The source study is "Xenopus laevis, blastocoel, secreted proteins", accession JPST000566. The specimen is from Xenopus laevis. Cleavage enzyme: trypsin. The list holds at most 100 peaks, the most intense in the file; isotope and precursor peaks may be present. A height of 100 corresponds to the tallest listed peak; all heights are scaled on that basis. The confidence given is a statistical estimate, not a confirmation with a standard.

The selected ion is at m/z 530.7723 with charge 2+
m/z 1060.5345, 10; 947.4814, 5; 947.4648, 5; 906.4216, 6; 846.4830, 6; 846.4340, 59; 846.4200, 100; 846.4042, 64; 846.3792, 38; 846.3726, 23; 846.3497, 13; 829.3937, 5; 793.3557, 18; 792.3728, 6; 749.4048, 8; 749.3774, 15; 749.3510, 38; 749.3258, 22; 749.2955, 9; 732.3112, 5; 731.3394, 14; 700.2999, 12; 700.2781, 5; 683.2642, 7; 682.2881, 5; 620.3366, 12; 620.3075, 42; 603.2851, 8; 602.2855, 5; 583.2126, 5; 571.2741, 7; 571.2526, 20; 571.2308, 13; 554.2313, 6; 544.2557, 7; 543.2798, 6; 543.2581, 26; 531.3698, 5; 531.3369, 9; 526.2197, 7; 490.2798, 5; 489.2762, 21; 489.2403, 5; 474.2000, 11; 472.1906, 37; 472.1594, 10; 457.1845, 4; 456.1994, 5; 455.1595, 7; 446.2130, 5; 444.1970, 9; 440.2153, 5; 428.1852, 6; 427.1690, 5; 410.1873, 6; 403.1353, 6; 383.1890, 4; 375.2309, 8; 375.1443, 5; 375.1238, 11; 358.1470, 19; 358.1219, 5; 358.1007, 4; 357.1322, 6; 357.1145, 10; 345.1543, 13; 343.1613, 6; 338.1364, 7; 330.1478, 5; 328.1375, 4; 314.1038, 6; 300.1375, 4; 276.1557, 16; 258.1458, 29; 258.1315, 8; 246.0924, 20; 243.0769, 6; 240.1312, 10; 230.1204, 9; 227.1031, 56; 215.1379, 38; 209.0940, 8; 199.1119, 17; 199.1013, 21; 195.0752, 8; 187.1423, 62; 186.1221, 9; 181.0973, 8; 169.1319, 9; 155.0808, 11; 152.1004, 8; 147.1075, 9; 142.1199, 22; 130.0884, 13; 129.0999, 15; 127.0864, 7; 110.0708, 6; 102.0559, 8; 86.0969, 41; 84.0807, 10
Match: LTPEMNVEK
Confidence: 99%
Chemical formula: C45H77N11O16S
Cleavages seen: 8 of 8
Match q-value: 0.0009
Neutral mass: 1059.530 Da
Assigned peaks: 147.1075 (y1) | 276.1557 (y2) | 375.2309 (y3) | 489.2762 (y4) | 620.3075 (y5) | 749.3510 (y6) | 846.4042 (y7) | 947.4648 (y8) | 215.1379 (b2) | 129.0999 (y1-H2O) | 130.0884 (y1-NH3) | 258.1458 (y2-H2O) | 602.2855 (y5-H2O) | 603.2851 (y5-NH3) | 731.3394 (y6-H2O) | 732.3112 (y6-NH3) | 829.3937 (y7-NH3) | 187.1423 (a2) | 1060.5345 (precursor) | 343.1613 (internal NVE) | 345.1543 (internal MNV) | 358.1470 (internal PEM) | 472.1906 (internal PEMN) | 474.2000 (internal EMNV) | 571.2526 (internal PEMNV) | 700.2999 (internal PEMNVE) | 84.0807 (imm(K-NH3)) | 86.0969 (imm(L/I)) | 102.0559 (imm(E)) | 490.2798 (y4 isotope)